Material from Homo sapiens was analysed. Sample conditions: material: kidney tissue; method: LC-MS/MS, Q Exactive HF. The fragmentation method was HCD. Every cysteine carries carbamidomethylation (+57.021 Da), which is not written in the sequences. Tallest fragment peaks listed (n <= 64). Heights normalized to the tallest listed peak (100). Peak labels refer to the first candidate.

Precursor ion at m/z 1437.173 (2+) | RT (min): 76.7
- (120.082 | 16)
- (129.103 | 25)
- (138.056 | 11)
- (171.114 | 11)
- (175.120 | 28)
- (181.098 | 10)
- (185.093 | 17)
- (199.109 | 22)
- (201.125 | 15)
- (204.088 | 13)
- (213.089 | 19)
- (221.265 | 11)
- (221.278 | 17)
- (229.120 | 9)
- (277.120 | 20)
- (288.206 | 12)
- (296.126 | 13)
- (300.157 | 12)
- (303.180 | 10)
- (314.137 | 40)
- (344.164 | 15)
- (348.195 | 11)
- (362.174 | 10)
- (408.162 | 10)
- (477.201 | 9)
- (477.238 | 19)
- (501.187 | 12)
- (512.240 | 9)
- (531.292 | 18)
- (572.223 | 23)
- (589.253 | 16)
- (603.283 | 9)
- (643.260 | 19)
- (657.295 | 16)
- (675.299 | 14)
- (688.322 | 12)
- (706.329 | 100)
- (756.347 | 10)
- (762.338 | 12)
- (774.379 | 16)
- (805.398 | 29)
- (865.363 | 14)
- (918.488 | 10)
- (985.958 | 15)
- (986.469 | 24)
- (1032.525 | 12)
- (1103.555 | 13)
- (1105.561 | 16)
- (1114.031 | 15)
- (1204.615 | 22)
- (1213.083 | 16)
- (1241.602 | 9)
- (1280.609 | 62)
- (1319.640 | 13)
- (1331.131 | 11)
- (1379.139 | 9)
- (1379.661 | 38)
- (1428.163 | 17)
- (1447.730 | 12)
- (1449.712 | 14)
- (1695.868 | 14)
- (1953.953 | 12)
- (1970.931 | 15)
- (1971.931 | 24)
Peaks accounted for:
120.082 → imm(F)
171.114 → internal-PT-CO
181.098 → internal-PT-H2O
185.093 → a2
199.109 → internal-PT
213.089 → b2
229.120 → y2-H2O
296.126 → b3-H2O
300.157 → internal-TPT
314.137 → b3
344.164 → internal-PTY-H2O
362.174 → internal-PTY
512.240 → b5
657.295 → b6-H2O
675.299 → b6
688.322 → y6-H2O
706.329 → y6
762.338 → b7
805.398 → y7
918.488 → y8
1032.525 → y9
1103.555 → y10
1204.615 → y11
1213.083 → b22^2+
1280.609 → y23^2+
1319.640 → y12
1331.131 → y24^2+
1379.661 → y25^2+
1428.163 → prec-H2O^2+
1447.730 → y13
1695.868 → y15
Putative peptide: DPTPTYSATEDTFKDTANLVKEDSEV
Est. probability: 0.99
Calculated monoisotopic mass: 2872.3138 Da
Share of listed intensity explained: 56%
Protein match: Low-density lipoprotein receptor-related protein 2 (LRP2, P98164)
Residues: 4630-4655
Species: Homo sapiens
Precursor neutral mass: 2872.331 Da
Order not shown by the fragments: P4-T5, A8-D11, T12-F13, K21-E22, D23-V26